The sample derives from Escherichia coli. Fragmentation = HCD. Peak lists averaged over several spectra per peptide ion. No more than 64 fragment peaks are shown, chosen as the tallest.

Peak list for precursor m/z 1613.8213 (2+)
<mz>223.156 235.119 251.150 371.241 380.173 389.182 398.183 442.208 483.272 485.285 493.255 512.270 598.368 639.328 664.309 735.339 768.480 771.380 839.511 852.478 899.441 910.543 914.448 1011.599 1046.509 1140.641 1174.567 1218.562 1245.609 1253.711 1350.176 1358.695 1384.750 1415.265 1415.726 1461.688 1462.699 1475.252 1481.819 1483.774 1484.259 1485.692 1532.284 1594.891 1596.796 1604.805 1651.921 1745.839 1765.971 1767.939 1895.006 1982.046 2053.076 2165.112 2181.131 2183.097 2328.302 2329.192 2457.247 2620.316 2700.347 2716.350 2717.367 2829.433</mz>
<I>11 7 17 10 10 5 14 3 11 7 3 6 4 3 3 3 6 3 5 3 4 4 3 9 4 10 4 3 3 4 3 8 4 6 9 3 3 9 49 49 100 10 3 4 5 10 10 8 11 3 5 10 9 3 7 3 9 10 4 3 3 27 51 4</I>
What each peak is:
int HL-CO 223.156
int PH 235.119
int HL 251.150
y3 371.241
b3-H2O 380.173
int PYQ 389.182
b3 398.183
y4 485.285
b4-H2O 493.255
y5 598.368
int PYQFQ 664.309
int PYQFQA 735.339
y7 768.480
b6 771.380
y8 839.511
b7 899.441
y9 910.543
y10 1011.599
b8 1046.509
y11 1140.641
b9 1174.567
b10 1245.609
y12 1253.711
y25-NH3++ 1350.176
y25++ 1358.695
y13 1384.750
b12 1461.688
b12 iso1 1462.699
y27-NH3++ 1475.252
y14 1481.819
y27++ 1483.774
y27++ iso1 1484.259
y28++ 1532.284
y15 1594.891
parent-H2O++ 1604.805
y16 1651.921
b15 1745.839
y17 1765.971
y18 1895.006
y19 1982.046
y20 2053.076
y21 2181.131
y25 2716.350
y25 iso1 2717.367
y26 2829.433
Proposed peptide: YPHLPYQFQASENGLPMIETAAGLLNPVR [99%]
Modifications: none; Formula: C147H224N38O42S; Backbone bonds with an ion: 24 of 28; Protein: Chaperone protein HscA (hscA, P0A6Z1)